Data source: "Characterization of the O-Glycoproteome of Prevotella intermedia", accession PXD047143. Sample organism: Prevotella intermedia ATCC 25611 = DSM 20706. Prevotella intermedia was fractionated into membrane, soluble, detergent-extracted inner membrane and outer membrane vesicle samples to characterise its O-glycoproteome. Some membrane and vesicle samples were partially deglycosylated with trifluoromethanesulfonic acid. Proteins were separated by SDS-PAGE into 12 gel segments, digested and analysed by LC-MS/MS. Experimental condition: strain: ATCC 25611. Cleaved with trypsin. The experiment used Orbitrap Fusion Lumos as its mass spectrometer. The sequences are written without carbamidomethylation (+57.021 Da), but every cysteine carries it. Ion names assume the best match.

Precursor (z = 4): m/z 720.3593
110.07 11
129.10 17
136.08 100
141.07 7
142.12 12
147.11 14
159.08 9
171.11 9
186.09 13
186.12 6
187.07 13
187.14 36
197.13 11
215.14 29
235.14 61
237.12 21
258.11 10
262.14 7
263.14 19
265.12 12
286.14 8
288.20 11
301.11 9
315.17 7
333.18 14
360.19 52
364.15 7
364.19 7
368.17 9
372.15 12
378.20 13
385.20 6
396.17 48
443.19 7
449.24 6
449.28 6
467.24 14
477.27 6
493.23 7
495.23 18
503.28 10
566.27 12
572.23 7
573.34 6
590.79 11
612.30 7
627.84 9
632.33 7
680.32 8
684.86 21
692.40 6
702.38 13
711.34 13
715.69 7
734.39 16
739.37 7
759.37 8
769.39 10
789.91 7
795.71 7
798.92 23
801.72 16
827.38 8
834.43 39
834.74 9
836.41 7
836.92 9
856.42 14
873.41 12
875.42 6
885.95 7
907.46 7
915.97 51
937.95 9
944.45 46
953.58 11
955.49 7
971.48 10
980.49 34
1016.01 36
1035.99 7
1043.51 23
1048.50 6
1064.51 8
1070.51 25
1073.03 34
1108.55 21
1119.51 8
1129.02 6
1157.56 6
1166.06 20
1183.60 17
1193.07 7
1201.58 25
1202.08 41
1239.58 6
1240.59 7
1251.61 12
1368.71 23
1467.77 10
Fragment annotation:
mz,ion
147.11,y1
262.14,y2
333.18,y3
503.28,y5
632.33,y6
769.39,y7
385.20,y7(2+)
856.42,y8
955.49,y9
1070.51,y10
1183.60,y11
1368.71,y13
684.86,y13(2+)
1467.77,y14
734.39,y14(2+)
798.92,y15(2+)
834.43,y16(2+)
915.97,y17(2+)
980.49,y18(2+)
1016.01,y19(2+)
1073.03,y20(2+)
715.69,y20(3+)
1108.55,y21(2+)
739.37,y21(3+)
1166.06,y22(2+)
1201.58,y23(2+)
215.14,b2
378.20,b3
477.27,b4
1048.50,b10
129.10,y1-18
315.17,y3-18
789.91,y15-18(2+)
907.46,y17-17(2+)
971.48,y18-18(2+)
1064.51,y20-17(2+)
1193.07,y23-17(2+)
197.13,b2-18
360.19,b3-18
187.14,a2
449.28,a4
159.08,internal AD-28
171.11,internal VA
186.09,internal AN
186.12,internal GK
187.07,internal AD
235.14,internal YV-28
237.12,internal TY-28
258.11,internal ADA
263.14,internal YV
265.12,internal TY
286.14,internal VAD
301.11,internal DAN
364.15,internal AEY
364.19,internal TYV
372.15,internal ADAN
110.07,imm(H)
136.08,imm(Y)
1202.08,y23(2+) M+1
Likeliest peptide: LTYVADANAEYAEVGKIDVSHEAVADK
How sure: almost certain
Molecular formula: C126H196N32O45
Calculated mass: 2877.4032 Da
Error: +1.7 ppm
Matched intensity: 70%
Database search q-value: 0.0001